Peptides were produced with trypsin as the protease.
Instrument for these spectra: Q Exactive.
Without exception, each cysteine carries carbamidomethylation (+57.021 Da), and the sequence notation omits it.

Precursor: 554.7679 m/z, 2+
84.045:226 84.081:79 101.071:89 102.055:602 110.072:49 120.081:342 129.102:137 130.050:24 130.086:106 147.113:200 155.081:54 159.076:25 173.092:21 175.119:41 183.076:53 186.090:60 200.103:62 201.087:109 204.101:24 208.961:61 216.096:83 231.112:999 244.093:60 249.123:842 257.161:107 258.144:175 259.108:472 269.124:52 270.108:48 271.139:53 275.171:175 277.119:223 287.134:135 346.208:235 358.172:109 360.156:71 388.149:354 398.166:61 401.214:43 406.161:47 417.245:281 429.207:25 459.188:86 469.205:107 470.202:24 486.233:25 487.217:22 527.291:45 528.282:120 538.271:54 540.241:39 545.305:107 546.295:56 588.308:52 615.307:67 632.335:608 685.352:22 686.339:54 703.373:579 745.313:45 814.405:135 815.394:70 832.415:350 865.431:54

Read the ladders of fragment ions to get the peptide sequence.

For precursor m/z 554.7679 and charge 2+: neutral mass 1107.521 Da.

y ladder, starting at 19.018 for water plus a proton, read from the C-terminus:
y1 147.113: +128.095 = K
y2 275.171: +128.058 = Q
y3 346.208: +71.037 = A
y4 417.245: +71.037 = A
y5 545.305: +128.060 = Q
y6 632.335: +87.030 = S
y7 703.373: +71.038 = A
y8 832.415: +129.042 = E
Gap from the last y ion to MH+: 276.11 = a mass that would fit E + F

b series (read from the N-terminus; start 1.007, a proton):
b2 277.119: +276.112 = a mass that would fit E + F
b3 406.161: +129.042 = E

Reading, N- to C-terminus: {276.112}EASQAAQK (unresolved stretches are given as masses).

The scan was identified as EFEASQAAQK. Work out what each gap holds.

- EF: calculated 276.111, observed 276.112
Whole peptide: calculated 1107.520 Da, measured 1107.521.

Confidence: 0.99
Identified fragments: 147.11 y1+, 275.17 y2+, 346.21 y3+, 417.25 y4+, 545.31 y5+, 632.34 y6+, 703.37 y7+, 832.42 y8+, 277.12 b2+, 406.16 b3+, 129.10 y1-H2O+, 130.09 y1-NH3+, 257.16 y2-H2O+, 258.14 y2-NH3+, 528.28 y5-NH3+, 615.31 y6-NH3+, 686.34 y7-NH3+, 814.41 y8-H2O+, 815.39 y8-NH3+, 259.11 b2-H2O+, 388.15 b3-H2O+, 459.19 b4-H2O+, 745.31 b7-H2O+, 102.06 a1+, 249.12 a2+, 159.08 internal-AS, 173.09 internal-EA-CO, 183.08 internal-EA-H2O, 200.10 internal-QA, 201.09 internal-EA, 216.10 internal-SQ, 269.12 internal-ASQ-H2O, 271.14 internal-QAA, 287.13 internal-ASQ, 358.17 internal-ASQA, 84.05 imm. E-H2O, 84.08 imm. K-NH3, 101.07 imm. Q, 120.08 imm. F